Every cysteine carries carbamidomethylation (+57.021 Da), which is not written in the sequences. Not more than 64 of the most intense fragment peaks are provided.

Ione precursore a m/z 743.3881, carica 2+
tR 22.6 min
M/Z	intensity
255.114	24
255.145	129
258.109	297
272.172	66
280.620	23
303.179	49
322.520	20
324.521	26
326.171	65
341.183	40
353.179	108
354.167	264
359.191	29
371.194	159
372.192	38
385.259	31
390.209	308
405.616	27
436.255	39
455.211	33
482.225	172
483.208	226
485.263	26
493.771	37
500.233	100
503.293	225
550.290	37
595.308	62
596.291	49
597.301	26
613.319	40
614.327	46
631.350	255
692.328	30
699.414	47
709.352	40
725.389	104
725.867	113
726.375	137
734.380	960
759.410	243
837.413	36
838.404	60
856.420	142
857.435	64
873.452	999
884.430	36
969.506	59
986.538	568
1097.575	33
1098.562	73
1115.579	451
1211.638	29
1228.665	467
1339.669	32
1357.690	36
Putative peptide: QELEINQQLSQR, very strong
PTMs: none
Theoretical neutral mass: 1484.7583 Da
Intensity explained: 83%
Backbone bonds with an ion: 9 of 11
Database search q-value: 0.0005
From protein: Mechanosensitive channel MscK (mscK, P77338)
Residues: 289-300
Organism: Escherichia coli
Precursor neutral mass: 1484.762 Da
Residues the ladder does not order: Q1-E2, Q11-R12
Fragment annotation: 258.109 b2, 303.179 y2, 353.179 b3-H2O, 354.167 b3-NH3, 371.194 b3, 390.209 y3, 482.225 b4-H2O, 483.208 b4-NH3, 485.263 y8-NH3++, 493.771 y8++, 500.233 b4, 503.293 y4, 595.308 b5-H2O, 596.291 b5-NH3, 613.319 b5, 614.327 y5-NH3, 631.350 y5, 709.352 b6-H2O, 734.380 precursor-H2O++, 759.410 y6, 837.413 b7-H2O, 856.420 y7-NH3, 873.452 y7, 969.506 y8-NH3, 986.538 y8, 1097.575 y9-H2O, 1098.562 y9-NH3, 1115.579 y9, 1211.638 y10-NH3, 1228.665 y10

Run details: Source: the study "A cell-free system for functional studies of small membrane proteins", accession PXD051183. Organism of origin: Escherichia coli. Conditions of this sample: extract: anti-FLAG magnetic bead pull-down. Proteins were proteolysed with trypsin. The measurements were made on Orbitrap Exploris 480.